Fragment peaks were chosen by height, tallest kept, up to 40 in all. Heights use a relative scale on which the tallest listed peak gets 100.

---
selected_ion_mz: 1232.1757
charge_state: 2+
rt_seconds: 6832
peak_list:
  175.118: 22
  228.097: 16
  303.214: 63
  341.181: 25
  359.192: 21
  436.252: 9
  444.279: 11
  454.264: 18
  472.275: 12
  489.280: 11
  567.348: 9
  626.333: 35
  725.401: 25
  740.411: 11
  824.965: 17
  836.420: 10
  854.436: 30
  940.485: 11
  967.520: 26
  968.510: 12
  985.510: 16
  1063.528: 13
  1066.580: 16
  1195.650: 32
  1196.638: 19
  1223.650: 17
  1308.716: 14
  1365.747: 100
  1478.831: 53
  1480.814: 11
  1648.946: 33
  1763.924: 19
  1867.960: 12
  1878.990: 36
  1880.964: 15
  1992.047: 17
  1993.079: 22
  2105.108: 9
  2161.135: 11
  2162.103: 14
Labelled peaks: 175.118 y1, 228.097 b3-18, 303.214 y2, 341.181 b4-18, 359.192 b4, 444.279 a5, 454.264 b5-18, 472.275 b5, 489.280 y4, 567.348 b6-18, 626.333 y5, 725.401 y6, 824.965 y15^2, 854.436 y7, 967.520 y8, 985.510 b10, 1066.580 y9, 1195.650 y10, 1223.650 prec-17^2, 1308.716 y11, 1365.747 y12, 1478.831 y13, 1648.946 y15, 1878.990 y17, 1992.047 y18, 2161.135 b21
Candidates:
1) GSTILLDDGLIGLEVLEVHADKR - confident, 99%
Precursor error: -0.5 ppm | Cleavages seen: 16 of 22 | Neutral mass: 2462.337 Da | Stretches of unproven order: G1-I4, G9-L10, A20-D21

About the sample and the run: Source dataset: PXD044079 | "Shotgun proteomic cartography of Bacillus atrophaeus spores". Organism: Bacillus atrophaeus ATCC 9372. The sample: strain: ATCC 9372; material: spores; extract: SDS-PAGE single band, trypsin digest. Peptides were generated by digestion with trypsin. MS/MS acquired on Q Exactive HF.